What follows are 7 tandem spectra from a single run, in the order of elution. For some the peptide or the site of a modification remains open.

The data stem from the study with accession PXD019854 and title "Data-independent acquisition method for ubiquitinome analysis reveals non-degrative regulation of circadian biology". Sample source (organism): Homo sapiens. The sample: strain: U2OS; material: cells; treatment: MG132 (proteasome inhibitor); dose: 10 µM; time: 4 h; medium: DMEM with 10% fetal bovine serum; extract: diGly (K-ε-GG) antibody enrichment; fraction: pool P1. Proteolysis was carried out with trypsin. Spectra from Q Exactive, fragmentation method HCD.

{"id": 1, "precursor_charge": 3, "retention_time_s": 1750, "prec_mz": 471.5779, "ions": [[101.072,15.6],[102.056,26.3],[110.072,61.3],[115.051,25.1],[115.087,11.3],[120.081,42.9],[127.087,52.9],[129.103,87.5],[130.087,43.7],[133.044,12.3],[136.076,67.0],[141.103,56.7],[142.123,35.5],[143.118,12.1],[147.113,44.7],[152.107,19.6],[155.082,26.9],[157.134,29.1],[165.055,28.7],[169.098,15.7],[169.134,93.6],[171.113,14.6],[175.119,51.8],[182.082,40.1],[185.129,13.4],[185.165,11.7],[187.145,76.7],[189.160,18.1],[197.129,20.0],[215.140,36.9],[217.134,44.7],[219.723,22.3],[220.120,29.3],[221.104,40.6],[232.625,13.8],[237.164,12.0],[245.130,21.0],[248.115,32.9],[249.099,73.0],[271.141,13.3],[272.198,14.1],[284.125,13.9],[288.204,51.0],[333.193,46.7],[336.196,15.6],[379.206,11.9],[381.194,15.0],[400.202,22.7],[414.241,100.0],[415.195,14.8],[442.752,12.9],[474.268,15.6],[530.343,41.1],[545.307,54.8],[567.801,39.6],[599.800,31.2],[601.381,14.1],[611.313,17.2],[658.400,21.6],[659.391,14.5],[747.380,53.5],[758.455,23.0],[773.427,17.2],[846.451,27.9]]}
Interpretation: QHPFEDGAK(gg)LR as its M+1 isotope
Certainty: 99%
Mods: a diglycine remnant of ubiquitin on K9
Annotation: 175.119 y1 | 288.204 y2 | 530.343 y3 | 601.381 y4 | 658.400 y5 | 773.427 y6 | 248.115 b2-H2O | 249.099 b2-NH3 | 101.072 a1 | 102.056 imm(E) | 110.072 imm(H) | 120.081 imm(F)

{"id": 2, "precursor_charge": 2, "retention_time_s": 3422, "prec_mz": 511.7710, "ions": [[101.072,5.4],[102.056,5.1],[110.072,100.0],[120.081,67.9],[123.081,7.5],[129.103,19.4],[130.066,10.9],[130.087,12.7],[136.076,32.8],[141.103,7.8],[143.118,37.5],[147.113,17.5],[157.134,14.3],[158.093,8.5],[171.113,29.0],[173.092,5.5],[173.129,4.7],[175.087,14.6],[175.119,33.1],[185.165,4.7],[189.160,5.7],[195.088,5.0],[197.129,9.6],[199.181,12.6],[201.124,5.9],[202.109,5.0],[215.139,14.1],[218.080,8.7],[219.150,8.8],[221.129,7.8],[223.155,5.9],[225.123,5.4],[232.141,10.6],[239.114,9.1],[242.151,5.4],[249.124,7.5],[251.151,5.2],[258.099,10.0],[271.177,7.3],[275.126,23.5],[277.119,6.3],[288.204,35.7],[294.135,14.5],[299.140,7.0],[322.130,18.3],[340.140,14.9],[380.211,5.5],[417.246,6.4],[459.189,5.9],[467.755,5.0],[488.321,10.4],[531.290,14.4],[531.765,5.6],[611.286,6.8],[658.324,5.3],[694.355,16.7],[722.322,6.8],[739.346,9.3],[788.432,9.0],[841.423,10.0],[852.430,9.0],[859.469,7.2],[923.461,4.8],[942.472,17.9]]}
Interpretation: VALQW(diox)M(ox)VK
Certainty: 75%
Annotation: 147.113 y1 | 611.286 y4 | 739.346 y5 | 852.430 y6 | 923.461 y7 | 171.113 b2 | 129.103 y1-H2O | 130.087 y1-NH3 | 722.322 y5-NH3 | 788.432 y6-CH4SO | 859.469 y7-CH4SO | 143.118 a2 | 101.072 imm(Q)

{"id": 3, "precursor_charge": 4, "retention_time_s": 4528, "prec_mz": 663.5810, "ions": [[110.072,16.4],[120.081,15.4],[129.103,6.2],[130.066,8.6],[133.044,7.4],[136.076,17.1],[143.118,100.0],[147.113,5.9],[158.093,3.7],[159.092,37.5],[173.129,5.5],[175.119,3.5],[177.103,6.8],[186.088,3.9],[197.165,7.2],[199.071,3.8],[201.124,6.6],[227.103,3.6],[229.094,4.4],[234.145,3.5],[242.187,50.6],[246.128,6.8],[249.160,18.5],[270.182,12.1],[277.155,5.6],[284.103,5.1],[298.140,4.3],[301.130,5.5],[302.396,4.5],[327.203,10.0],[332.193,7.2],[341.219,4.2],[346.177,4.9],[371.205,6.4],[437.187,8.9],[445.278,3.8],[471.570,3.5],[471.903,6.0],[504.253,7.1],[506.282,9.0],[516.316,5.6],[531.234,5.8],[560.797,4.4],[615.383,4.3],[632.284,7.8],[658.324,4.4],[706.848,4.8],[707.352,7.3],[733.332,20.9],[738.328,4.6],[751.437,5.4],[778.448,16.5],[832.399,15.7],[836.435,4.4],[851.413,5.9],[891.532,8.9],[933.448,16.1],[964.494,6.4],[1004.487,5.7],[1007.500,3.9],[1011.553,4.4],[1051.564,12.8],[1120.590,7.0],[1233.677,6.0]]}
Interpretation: (cam)-IVGAPM(ox)HDLLLWNNATVTTC(cam)HSK
Certainty: 40%
Could also be: IVGAPM(ox)H(cam)DLLLWNNATVTTC(cam)HSK (prob. 20%)
These differ only in where the modification sits.
Annotation, assuming the first: 147.113 y1 | 234.145 y2 | 371.205 y3 | 531.234 y4 | 632.284 y5 | 733.332 y6 | 832.399 y7 | 933.448 y8 | 1004.487 y9 | 270.182 b2 | 327.203 b3 | 1007.500 b9 | 504.253 b9 2+ | 1120.590 b10 | 560.797 b10 2+ | 1233.677 b11 | 129.103 y1-H2O | 177.103 y3-H2O 2+ | 143.118 a1 | 242.187 a2 | 158.093 internal NA-CO | 173.129 internal TV-CO | 186.088 internal NA | 201.124 internal TV | 229.094 internal NN | 301.130 internal WN | 110.072 imm(H) | 133.044 imm(C(cam)) | 159.092 imm(W)

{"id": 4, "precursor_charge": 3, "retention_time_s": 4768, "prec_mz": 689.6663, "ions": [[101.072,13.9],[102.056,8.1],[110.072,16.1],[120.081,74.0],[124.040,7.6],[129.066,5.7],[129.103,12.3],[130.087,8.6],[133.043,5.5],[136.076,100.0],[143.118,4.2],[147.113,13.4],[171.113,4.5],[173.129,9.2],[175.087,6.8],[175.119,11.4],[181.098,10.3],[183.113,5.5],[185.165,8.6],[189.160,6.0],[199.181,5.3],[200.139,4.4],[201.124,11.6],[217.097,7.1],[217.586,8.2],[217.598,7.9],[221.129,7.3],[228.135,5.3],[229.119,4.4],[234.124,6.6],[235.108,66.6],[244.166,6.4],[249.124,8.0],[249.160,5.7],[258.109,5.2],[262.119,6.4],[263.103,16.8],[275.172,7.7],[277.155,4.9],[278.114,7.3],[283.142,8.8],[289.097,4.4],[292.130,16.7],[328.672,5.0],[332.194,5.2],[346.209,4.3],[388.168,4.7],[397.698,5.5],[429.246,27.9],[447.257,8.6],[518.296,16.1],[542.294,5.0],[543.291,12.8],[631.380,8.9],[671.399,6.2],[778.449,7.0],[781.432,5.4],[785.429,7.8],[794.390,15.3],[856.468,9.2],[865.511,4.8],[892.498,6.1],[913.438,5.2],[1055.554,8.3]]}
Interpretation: DFYQFTFNFAK(gg)NPGQK as its M+1 isotope
Certainty: 98%
Mods: a diglycine remnant of ubiquitin on K11
Annotation: 147.113 y1 | 275.172 y2 | 332.194 y3 | 429.246 y4 | 543.291 y5 | 785.429 y6 | 856.468 y7 | 263.103 b2 | 129.103 y1-H2O | 130.087 y1-NH3 | 235.108 a2 | 221.129 internal FT-CO | 234.124 internal FN-CO | 249.124 internal FT | 262.119 internal FN | 283.142 internal PGQ | 292.130 internal YQ | 101.072 imm(Q) | 120.081 imm(F) | 136.076 imm(Y)

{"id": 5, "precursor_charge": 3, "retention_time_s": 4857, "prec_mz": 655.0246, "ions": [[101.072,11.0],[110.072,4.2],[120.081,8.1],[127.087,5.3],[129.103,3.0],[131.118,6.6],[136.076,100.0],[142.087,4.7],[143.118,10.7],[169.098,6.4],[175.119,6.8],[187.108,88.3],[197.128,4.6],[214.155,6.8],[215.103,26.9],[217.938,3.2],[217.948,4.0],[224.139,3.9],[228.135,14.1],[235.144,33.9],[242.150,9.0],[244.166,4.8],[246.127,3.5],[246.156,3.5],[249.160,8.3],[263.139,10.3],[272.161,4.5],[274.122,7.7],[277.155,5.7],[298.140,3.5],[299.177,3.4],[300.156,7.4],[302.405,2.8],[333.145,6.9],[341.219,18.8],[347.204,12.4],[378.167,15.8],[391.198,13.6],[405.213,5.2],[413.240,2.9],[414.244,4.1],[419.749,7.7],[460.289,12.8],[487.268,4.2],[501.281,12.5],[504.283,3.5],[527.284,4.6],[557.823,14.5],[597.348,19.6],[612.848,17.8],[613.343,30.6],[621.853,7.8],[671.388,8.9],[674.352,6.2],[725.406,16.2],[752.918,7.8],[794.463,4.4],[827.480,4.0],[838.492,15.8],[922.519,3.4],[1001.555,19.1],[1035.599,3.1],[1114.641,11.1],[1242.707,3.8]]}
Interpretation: K(gg)DVYVQLYLQHLTAR as its M+2 isotope
Certainty: 90%
Mods: a diglycine remnant of ubiquitin on K1
Annotation: 175.119 y1 | 246.156 y2 | 347.204 y3 | 460.289 y4 | 597.348 y5 | 299.177 y5 2+ | 725.406 y6 | 838.492 y7 | 419.749 y7 2+ | 1001.555 y8 | 501.281 y8 2+ | 1114.641 y9 | 557.823 y9 2+ | 1242.707 y10 | 621.853 y10 2+ | 671.388 y11 2+ | 752.918 y12 2+ | 612.848 y10-H2O 2+ | 613.343 y10-NH3 2+ | 674.352 b10-NH3 2+ | 187.108 internal DV-CO | 214.155 internal QL-CO | 215.103 internal DV | 228.135 internal VQ | 235.144 internal VY-CO | 242.150 internal QL | 249.160 internal LY-CO | 263.139 internal VY | 277.155 internal LY | 341.219 internal VQL | 378.167 internal DVY | 391.198 internal YVQ | 405.213 internal QLY | 504.283 internal YVQL | 101.072 imm(Q) | 110.072 imm(H) | 136.076 imm(Y)

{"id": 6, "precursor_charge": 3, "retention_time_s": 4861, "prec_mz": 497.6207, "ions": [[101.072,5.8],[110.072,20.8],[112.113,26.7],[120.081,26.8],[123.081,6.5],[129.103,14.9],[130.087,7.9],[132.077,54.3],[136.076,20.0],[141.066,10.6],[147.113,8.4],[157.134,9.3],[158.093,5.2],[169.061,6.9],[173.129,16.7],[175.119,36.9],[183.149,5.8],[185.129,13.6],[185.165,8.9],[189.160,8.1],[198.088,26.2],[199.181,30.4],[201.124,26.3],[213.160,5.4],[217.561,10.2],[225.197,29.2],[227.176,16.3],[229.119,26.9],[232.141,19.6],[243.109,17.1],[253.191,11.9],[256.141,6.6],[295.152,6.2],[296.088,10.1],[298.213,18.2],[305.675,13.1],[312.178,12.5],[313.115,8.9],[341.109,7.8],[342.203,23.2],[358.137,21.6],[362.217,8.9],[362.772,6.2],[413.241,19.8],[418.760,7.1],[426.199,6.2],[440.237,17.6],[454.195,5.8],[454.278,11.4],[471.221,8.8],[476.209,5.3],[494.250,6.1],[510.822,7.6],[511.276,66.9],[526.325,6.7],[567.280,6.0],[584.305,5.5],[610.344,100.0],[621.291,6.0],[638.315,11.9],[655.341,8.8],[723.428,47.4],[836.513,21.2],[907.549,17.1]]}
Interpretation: (cam)-GQDLLALIVAQHR
Certainty: 65%
Annotation: 175.119 y1 | 312.178 y2 | 440.237 y3 | 511.276 y4 | 256.141 y4 2+ | 610.344 y5 | 305.675 y5 2+ | 723.428 y6 | 362.217 y6 2+ | 836.513 y7 | 418.760 y7 2+ | 907.549 y8 | 454.278 y8 2+ | 510.822 y9 2+ | 243.109 b2 | 358.137 b3 | 471.221 b4 | 584.305 b5 | 655.341 b6 | 158.093 y1-NH3 | 295.152 y2-NH3 | 494.250 y4-NH3 | 341.109 b3-NH3 | 454.195 b4-NH3 | 567.280 b5-NH3 | 638.315 b6-NH3 | 157.134 internal LA-CO | 185.129 internal LA | 185.165 internal IV-CO | 199.181 internal LL-CO | 201.124 internal DL-CO | 213.160 internal IV | 227.176 internal LL | 229.119 internal DL | 298.213 internal LLA | 342.203 internal DLL | 413.241 internal DLLA | 101.072 imm(Q) | 110.072 imm(H)

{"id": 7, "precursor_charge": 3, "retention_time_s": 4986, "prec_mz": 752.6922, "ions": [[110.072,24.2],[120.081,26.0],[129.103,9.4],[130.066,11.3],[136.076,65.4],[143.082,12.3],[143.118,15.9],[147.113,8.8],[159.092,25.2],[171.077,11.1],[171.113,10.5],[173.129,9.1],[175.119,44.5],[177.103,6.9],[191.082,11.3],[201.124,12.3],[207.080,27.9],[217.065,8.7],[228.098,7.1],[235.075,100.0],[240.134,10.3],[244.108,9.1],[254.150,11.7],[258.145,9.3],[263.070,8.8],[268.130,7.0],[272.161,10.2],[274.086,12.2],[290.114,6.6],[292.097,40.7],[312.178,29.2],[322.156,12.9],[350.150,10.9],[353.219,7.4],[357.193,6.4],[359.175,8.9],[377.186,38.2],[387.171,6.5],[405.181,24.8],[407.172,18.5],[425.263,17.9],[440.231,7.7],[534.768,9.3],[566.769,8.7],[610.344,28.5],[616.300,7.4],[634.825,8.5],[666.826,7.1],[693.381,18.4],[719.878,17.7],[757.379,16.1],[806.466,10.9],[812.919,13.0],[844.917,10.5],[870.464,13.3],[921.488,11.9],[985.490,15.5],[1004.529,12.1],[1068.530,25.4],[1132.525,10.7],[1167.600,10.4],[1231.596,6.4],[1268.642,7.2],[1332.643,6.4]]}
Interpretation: M(ox)SGIYWGLTVMDLM(diox)GQLHR
Certainty: 50%
Could also be: M(ox)SGIYWGLTVM(diox)DLMGQLHR (prob. 35%)
These differ only in where the modification sits.
Annotation, assuming the first: 175.119 y1 | 312.178 y2 | 425.263 y3 | 610.344 y5 | 1132.525 y9 | 566.769 y9 2+ | 1231.596 y10 | 616.300 y10 2+ | 1332.643 y11 | 666.826 y11 2+ | 844.917 y14 2+ | 235.075 b2 | 292.097 b3 | 405.181 b4 | 171.077 b2-CH4SO | 217.065 b2-H2O | 228.098 b3-CH4SO | 274.086 b3-H2O | 387.171 b4-H2O | 207.080 a2 | 377.186 a4 | 143.118 internal GI-CO | 171.113 internal GI | 173.129 internal TV-CO | 201.124 internal TV | 240.134 internal SGI-H2O | 244.108 internal WG | 254.150 internal GLT-H2O | 258.145 internal SGI | 272.161 internal GLT | 322.156 internal YW-CO | 350.150 internal YW | 357.193 internal WGL | 407.172 internal YWG | 110.072 imm(H) | 136.076 imm(Y) | 159.092 imm(W)